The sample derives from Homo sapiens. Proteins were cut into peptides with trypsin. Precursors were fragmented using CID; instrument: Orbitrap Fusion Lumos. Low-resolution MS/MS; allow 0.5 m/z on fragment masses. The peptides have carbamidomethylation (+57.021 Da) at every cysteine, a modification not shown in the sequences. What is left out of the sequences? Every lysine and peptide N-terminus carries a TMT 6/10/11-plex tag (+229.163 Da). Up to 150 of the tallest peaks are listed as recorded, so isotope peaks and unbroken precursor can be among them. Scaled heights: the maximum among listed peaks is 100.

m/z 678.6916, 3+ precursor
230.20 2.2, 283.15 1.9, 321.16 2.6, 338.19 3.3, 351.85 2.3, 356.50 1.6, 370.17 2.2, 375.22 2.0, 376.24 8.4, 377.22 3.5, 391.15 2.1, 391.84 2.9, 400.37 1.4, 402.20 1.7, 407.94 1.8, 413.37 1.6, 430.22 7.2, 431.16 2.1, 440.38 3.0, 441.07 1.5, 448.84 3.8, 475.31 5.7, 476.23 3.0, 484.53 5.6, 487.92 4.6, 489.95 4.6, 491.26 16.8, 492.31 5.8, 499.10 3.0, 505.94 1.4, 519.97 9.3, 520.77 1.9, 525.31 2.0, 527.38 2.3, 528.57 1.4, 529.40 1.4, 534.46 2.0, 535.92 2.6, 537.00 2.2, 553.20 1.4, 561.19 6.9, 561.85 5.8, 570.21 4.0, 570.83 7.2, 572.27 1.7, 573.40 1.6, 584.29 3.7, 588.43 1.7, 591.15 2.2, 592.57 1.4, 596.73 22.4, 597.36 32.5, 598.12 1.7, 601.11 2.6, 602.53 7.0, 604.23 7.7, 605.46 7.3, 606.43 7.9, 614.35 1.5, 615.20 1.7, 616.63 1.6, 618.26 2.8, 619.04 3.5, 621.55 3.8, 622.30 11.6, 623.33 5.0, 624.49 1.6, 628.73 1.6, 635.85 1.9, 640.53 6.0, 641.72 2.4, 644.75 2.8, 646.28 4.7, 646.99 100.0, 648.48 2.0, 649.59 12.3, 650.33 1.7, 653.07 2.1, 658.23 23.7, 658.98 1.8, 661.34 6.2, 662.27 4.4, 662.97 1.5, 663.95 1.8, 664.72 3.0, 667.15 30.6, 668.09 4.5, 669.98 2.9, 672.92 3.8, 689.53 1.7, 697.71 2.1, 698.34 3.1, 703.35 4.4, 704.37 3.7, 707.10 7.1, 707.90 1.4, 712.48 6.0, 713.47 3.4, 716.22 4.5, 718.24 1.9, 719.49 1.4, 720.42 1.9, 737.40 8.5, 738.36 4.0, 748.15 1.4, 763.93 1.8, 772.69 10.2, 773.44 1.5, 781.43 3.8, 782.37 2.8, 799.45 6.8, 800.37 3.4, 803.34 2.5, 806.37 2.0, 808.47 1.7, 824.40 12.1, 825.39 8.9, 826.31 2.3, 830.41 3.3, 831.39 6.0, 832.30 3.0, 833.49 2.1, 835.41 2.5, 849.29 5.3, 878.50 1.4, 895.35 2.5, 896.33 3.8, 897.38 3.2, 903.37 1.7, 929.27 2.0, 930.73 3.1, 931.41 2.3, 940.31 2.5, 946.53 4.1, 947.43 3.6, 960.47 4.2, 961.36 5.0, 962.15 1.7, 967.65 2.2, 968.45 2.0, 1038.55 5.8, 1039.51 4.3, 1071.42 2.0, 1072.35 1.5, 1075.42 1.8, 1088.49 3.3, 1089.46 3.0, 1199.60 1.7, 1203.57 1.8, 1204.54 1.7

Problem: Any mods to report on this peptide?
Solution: No.

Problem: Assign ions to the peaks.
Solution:
y1 +K: 376.24
y2 +D: 491.26
y3 +M: 622.30
y4 +D: 737.40
y5 +S: 824.40
y6 +A: 895.35
b3 +PLS: 527.38
b9: 1038.55
b9++: 519.97
b12++ +TAS: 649.59
b14++ +DM: 772.69
y2 13C: 492.31
y3 13C: 623.33
y4 13C: 738.36
b9 13C: 1039.51

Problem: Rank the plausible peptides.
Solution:
1. PLSSPNAAATASDMDK	almost certain

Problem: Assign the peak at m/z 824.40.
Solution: m/z 824.40 represents y5, namely the last 5 residues (SDMDK), charge 1+.

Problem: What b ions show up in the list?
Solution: b3, b9, b12 and b14.

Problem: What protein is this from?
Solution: E3 ubiquitin-protein ligase RNF10 (RNF10, Q8N5U6), residues 2 to 17.